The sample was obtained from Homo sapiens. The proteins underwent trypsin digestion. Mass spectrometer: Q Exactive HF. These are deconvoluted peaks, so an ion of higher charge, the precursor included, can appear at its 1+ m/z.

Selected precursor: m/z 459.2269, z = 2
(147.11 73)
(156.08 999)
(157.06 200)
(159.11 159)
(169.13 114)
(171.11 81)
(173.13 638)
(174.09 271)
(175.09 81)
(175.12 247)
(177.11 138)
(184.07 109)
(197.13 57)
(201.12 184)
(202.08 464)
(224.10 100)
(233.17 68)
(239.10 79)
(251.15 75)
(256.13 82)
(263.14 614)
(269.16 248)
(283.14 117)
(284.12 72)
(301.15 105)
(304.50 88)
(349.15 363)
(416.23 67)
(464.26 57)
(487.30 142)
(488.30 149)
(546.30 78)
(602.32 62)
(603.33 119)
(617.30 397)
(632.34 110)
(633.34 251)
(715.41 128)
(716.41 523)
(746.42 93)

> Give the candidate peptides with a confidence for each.
NSVSNFLH
Match confidence: 99%
Also possible: none

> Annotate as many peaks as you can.
156.08 [y1], 269.16 [y2], 416.23 [y3], 617.30 [y5], 202.08 [b2], 301.15 [b3], 251.15 [y2-H2O], 184.07 [b2-H2O], 283.14 [b3-H2O], 284.12 [b3-NH3], 174.09 [a2], 349.15 [int SNF]

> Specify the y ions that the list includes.
y1, y2, y3 and y5.

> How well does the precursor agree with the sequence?
Calculation gives m/z 459.2274, hence an error of -1.1 ppm.